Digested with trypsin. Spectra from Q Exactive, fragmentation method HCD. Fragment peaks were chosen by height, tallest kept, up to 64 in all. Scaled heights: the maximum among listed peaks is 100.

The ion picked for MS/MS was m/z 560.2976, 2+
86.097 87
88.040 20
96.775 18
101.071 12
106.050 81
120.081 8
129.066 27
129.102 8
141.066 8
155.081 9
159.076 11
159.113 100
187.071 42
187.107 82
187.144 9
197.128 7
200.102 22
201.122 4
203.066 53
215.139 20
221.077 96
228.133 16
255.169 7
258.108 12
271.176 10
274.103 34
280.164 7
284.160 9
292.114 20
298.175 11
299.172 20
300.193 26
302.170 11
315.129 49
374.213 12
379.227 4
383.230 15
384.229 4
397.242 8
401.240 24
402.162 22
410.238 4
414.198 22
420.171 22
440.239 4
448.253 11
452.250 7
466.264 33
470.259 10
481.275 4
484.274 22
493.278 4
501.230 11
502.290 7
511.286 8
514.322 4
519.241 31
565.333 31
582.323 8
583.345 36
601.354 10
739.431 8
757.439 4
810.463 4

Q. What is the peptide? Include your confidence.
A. {"SVITTVVGAADS": "99%"}

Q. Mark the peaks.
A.
mz,ion
159.11,a2
221.08,y2
86.10,imm. L/I
187.11,b2
106.05,y1
203.07,y2-H2O
315.13,internal GAAD
187.07,internal AD
583.35,b6-H2O
274.10,y3-H2O
519.24,y6
129.07,internal GA
300.19,b3
401.24,b4
402.16,y5-H2O
200.10,internal GAA
420.17,y5
484.27,b5-H2O
299.17,internal VGAA
88.04,y1-H2O
292.11,y3
215.14,internal IT
228.13,internal VGA
383.23,b4-H2O
258.11,internal AAD
101.07,internal GA-CO
159.08,internal AD-CO
501.23,y6-H2O
302.17,internal TTV
601.35,b6
284.16,internal TTV-H2O
187.14,internal IT-CO
739.43,b8-H2O
197.13,internal IT-H2O
502.29,b5
810.46,b9-H2O
201.12,internal TV
757.44,b8